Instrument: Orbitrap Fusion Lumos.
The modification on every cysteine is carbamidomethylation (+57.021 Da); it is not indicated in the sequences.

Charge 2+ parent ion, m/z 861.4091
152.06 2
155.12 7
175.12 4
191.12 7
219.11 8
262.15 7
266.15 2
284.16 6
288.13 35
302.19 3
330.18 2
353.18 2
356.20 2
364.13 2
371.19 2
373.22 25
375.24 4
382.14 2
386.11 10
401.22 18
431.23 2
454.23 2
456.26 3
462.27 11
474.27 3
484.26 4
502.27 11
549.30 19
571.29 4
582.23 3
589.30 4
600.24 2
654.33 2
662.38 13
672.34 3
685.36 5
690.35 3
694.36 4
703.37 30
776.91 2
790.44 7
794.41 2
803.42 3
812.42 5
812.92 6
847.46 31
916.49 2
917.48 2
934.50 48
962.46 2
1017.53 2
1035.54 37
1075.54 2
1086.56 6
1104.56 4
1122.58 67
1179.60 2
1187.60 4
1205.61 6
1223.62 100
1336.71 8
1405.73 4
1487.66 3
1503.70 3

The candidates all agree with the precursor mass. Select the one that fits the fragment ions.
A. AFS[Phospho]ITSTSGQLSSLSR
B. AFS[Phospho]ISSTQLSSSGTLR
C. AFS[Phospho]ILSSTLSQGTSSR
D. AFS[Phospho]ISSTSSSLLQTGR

Result: A, AFS[Phospho]ITSTSGQLSSLSR. Match counts for b and y ions: 17 for A, 6 for B, 7 for C and 7 for D.

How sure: confident, 99%
Ion assignments:
- 1223.62: y12
- 1122.58: y11
- 934.50: y9
- 1035.54: y10
- 288.13: b3-H3PO4
- 847.46: y8
- 703.37: y14-H3PO4^2+
- 549.30: y5
- 401.22: b4-H3PO4
- 662.38: y6
- 502.27: b5-H3PO4
- 462.27: y4
- 386.11: b3
- 219.11: b2
- 1336.71: y13
- 790.44: y7
- 262.15: y2
- 191.12: a2
- 812.92: precursor-H3PO4^2+ isotope
- 1205.61: y12-H2O
- 812.42: precursor-H3PO4^2+
- 1104.56: y11-H2O
- 375.24: y3
- 1405.73: y14-H3PO4
- 589.30: b6-H3PO4
- 175.12: y1
- 690.35: b7-H3PO4
- 582.23: b5-H2O
- 1503.70: y14
- 600.24: b5
- 382.14: int. S[Phospho]IT
- 364.13: int. S[Phospho]IT-H2O
- 916.49: y9-H2O
- 1075.54: b11-H3PO4
- 962.46: b10-H3PO4
- 1017.53: y10-H2O
- 776.91: y15-H3PO4^2+
- 917.48: y9-NH3